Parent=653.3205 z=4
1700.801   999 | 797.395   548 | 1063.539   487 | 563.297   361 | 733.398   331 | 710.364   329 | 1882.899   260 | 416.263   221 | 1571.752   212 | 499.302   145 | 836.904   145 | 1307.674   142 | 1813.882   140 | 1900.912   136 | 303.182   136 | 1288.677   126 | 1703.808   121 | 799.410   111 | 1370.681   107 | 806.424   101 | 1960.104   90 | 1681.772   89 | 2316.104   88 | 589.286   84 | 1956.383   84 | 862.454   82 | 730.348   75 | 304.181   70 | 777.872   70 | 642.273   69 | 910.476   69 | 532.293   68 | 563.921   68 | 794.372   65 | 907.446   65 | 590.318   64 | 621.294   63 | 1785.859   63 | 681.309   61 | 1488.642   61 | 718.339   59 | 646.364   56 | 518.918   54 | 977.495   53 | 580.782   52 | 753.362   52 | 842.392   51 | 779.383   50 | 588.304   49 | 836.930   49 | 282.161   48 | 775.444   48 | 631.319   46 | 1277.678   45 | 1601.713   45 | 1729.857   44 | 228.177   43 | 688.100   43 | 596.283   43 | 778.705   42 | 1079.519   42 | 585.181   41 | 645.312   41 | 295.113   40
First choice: VIVYDGKM[+15.9949]HPVDSNEISFM[+15.9949]LAGR (90%)
Molecular formula: C114H180N30O36S2
Intensity explained: 58%
Cleavages seen: 10 of 22
Ion assignments:
| m/z | ion |
|---|---|
| 303.182 | y3 |
| 416.263 | y4 |
| 563.297 | y5 |
| 710.364 | y6 |
| 797.395 | y7 |
| 910.476 | y8 |
| 590.318 | b5 |
| 775.444 | b7 |
| 1370.681 | b12 |
| 1571.752 | b14 |
| 1700.801 | b15 |
| 1813.882 | b16 |
| 907.446 | b16^2+ |
| 1900.912 | b17 |
| 499.302 | y5-CH4SO |
| 646.364 | y6-CH4SO |
| 733.398 | y7-CH4SO |
| 779.383 | y7-H2O |
| 777.872 | b14-NH3^2+ |
| 842.392 | b15-NH3^2+ |
| 1882.899 | b17-H2O |
| 295.113 | FM[+15.9949] internal |
| 642.273 | PVDSNE internal |

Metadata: The digestion used trypsin. What were the spectra measured on? timsTOF Pro.